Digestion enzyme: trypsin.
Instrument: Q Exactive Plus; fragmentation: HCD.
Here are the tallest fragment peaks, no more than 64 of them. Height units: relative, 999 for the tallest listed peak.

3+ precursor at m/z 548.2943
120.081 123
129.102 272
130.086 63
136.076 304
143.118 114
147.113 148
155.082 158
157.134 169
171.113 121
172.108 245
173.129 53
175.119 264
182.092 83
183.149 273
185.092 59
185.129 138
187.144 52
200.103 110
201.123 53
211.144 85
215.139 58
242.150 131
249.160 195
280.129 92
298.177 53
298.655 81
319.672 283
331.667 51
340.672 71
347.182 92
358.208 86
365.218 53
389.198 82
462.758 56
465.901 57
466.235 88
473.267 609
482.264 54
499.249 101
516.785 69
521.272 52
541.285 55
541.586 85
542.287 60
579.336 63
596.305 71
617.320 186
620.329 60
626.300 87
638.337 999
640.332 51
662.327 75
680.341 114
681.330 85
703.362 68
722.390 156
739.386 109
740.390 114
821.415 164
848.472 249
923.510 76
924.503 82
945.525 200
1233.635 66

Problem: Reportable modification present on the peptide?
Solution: Nope.

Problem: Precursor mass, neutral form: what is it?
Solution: Taking the proton mass 1.00728 off the m/z and then multiplying by 3 gives 1641.861 Da.

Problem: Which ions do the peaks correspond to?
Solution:
* 638.337 = y5
* 473.267 = y8²⁺
* 319.672 = y5²⁺
* 183.149 = internal PI-CO
* 175.119 = y1
* 848.472 = y7
* 172.108 = a2
* 945.525 = y8
* 617.320 = y11²⁺
* 722.390 = y13²⁺
* 680.341 = b7-H2O
* 200.103 = b2
* 499.249 = internal PISNS
* 280.129 = b3-NH3
* 211.144 = internal PI
* 182.092 = b2-H2O
* 596.305 = internal PISNSP
* 516.785 = y9²⁺
* 1233.635 = y11
* 620.329 = y5-H2O
* 542.287 = parent-H2O³⁺
* 185.092 = internal SP
* 541.285 = y4
* 173.129 = internal IS-CO
* 298.177 = internal PIS
* 201.123 = internal IS

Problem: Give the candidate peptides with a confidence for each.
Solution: QAPISNSPPIPTHQR - confident, 99%

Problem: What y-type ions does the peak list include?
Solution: y1, y4, y5, y7, y8, y9, y11 and y13.

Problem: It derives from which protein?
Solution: Transforming acidic coiled-coil protein, isoform K (tacc, A0A0B4JD97), residues 842 to 856.

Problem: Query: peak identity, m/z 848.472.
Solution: At m/z 848.472 the ion is y7, which denotes the last 7 residues (PIPTHQR), charge 1+.

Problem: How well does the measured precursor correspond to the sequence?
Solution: The deviation from the calculated m/z of 548.2935 is +1.4 ppm.